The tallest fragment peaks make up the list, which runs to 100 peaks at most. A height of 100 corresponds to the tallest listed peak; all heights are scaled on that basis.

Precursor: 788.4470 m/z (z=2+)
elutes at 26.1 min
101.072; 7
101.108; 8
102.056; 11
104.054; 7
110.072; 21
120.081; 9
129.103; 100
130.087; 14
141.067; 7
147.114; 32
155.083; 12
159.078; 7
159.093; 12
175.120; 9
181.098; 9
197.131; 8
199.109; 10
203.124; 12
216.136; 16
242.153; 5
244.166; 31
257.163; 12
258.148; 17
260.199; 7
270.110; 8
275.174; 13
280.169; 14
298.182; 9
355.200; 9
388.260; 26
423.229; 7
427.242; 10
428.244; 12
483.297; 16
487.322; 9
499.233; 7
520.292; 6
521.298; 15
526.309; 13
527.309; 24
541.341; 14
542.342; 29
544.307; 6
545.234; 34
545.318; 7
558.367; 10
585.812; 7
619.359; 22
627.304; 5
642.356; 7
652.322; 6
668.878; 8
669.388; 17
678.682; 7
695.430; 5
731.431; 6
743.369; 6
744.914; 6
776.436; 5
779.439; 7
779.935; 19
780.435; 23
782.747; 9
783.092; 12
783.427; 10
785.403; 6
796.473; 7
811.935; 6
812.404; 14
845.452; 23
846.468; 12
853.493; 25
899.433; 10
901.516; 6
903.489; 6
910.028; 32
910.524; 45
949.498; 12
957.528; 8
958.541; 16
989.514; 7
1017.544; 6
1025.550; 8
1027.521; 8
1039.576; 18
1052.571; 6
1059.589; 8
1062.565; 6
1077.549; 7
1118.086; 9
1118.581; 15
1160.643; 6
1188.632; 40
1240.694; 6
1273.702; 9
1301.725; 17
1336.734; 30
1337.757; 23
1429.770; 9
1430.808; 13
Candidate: RVYSLPELTEIQK
Estimated probability: 99%
Close rivals: none
Modifications: none
Elemental formula: C71H118N18O22
Precursor mass error: +8.0 ppm
Explained intensity: 36%
Bond coverage: 7 of 12
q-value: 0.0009
Source protein: Nicotinate phosphoribosyltransferase (DEACI_0507, A0A8S0Y237)
Organism: Acididesulfobacillus acetoxydans
Measured neutral mass: 1574.879 Da
Peak labels:
Imm-Q	101.07
Imm-K	101.11
Imm-E	102.06
y1-H2O	129.10
y1-NH3	130.09
y1	147.11
y2-H2O	257.16
y2-NH3	258.15
y2	275.17
y3	388.26
b7^2+	423.23
b9-H2O^2+	521.30
b10-H2O^2+	585.81
b5	619.36
b11-H2O^2+	642.36
y6	731.43
p-H2O^2+	779.44
p-NH3^2+	779.94
p-NH3^2+ iso1	780.44
b7	845.45
y8	957.53
b8	958.54
b9	1059.59
a10	1160.64
b10	1188.63
b11	1301.73
b12	1429.77
Probable co-eluting peptide: KWDDPGLSKPSLWGTHAVGALK/3 at m/z 788.43, with y2 260.20, y6 558.37, y8 796.47, y9 853.49, b8 899.43, b9 1027.52, y10 1039.58

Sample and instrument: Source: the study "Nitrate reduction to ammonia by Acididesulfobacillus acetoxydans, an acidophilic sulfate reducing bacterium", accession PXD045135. The material is from Acididesulfobacillus acetoxydans. The sample: strain: DSM 29876; material: cells; medium: anoxic basal medium with glycerol and yeast extract; time: mid-exponential phase; treatment: nitrate as electron acceptor (20 mM nitrate). The proteins underwent trypsin digestion. Mass spectrometer Orbitrap Exploris 480, fragmentation HCD.